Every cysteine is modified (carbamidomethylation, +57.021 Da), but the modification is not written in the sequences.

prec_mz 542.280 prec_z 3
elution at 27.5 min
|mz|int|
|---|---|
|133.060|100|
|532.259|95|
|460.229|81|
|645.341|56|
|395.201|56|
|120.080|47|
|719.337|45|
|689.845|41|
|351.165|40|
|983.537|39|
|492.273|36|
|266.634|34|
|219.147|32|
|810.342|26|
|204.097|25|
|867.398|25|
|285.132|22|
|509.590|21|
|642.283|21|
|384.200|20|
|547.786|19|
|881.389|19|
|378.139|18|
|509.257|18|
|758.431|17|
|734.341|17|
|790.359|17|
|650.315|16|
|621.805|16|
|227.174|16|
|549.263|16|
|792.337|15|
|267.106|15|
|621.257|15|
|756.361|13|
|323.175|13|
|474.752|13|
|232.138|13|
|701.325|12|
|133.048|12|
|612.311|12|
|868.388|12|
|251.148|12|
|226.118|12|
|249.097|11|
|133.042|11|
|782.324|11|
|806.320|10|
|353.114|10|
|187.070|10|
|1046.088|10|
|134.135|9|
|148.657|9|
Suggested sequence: VFHEEPQILHYGR
Estimated probability: 0.99
Modifications: none; Molecular formula: C75H109N21O20; Calculated monoisotopic mass: 1623.8158 Da; Explained intensity: 60%; Cleavages seen: 9 of 12; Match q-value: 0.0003; Order not fixed by the main ion series: P6-Q7, G12-R13
What each peak is:
- y2, 232.138
- y3, 395.201
- y4, 532.259
- y4^2, 266.634
- y5, 645.341
- y5^2, 323.175
- y6, 758.431
- y8, 983.537
- y8^2, 492.273
- y11^2, 689.845
- y11^3, 460.229
- y12^3, 509.257
- b3, 384.200
- b5, 642.283
- b7, 867.398
- y9-H2O^2, 547.786
- y10-H2O^2, 612.311
- a2, 219.147
- internal PQ, 226.118
- internal IL, 227.174
- internal HE-H2O, 249.097
- internal LH, 251.148
- internal HE, 267.106
- internal FH, 285.132
- F immonium, 120.080
- y12^3 isotope, 509.590

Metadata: Digestion was done with trypsin. Mass spectrometer Orbitrap Exploris 480, fragmentation HCD.